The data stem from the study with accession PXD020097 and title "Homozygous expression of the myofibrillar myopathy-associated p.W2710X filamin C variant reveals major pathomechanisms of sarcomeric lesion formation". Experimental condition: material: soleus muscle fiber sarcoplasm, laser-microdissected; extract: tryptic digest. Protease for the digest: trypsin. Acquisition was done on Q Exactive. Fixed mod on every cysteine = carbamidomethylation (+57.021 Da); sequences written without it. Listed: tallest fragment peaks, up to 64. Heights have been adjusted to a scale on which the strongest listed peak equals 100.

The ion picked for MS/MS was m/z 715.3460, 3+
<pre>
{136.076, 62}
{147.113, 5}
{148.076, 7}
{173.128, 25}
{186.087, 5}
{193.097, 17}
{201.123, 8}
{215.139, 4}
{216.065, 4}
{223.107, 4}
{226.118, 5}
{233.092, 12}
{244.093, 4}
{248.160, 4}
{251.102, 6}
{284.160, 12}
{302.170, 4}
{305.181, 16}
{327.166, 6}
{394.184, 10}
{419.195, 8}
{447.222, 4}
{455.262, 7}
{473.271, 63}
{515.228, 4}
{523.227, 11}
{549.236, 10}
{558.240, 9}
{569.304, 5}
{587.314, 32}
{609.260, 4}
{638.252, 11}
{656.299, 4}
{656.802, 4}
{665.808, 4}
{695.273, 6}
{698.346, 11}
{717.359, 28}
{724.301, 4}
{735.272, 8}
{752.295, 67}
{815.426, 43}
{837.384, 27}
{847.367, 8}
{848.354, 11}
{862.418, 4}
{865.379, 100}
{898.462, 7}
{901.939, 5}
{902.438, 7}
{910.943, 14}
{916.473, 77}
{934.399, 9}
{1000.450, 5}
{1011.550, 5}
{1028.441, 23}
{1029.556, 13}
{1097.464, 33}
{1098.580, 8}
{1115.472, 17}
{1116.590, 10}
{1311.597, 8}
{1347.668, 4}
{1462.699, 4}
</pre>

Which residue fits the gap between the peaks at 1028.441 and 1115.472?
The spacing of 87.031 matches serine (S), whose residue mass is 87.032.

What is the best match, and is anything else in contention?
NAAHEDGGIYSLTVENPAGTK
Match confidence: near certain

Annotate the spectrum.
Y immonium 136.08, y1 147.11, int SL-CO 173.13, b2 186.09, int SL 201.12, int LT 215.14, int YS-CO 223.11, int PAG 226.12, int YS-H2O 233.09, int EN 244.09, y2 248.16, int YS 251.10, int SLT-H2O 284.16, int SLT 302.17, y3 305.18, int PAGT 327.17, b4 394.18, y5-H2O 455.26, y5 473.27, b5 523.23, b11-H2O^2 549.24, b11^2 558.24, y6-H2O 569.30, y6 587.31, b6 638.25, b13-H2O^2 656.30, b13-H2O^2+i 656.80, b7 695.27, y7-H2O 698.35, a8 724.30, b8-NH3 735.27, b8 752.30, y8 815.43, a9 837.38, b9-H2O 847.37, b9-NH3 848.35, b9 865.38, y9-H2O 898.46, y9 916.47, a10 1000.45, y10-H2O 1011.55, b10 1028.44, y10 1029.56, b11-H2O 1097.46, y11-H2O 1098.58, b11 1115.47, y11 1116.59, b13-H2O 1311.60

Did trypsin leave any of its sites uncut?
None were missed.

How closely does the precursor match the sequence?
The calculated value is m/z 715.3467, and the resulting error is -0.9 ppm.

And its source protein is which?
Titin (Ttn, A2ASS6), residues 19067 to 19087.

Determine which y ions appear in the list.
y1, y2, y3, y5, y6, y8, y9, y10 and y11.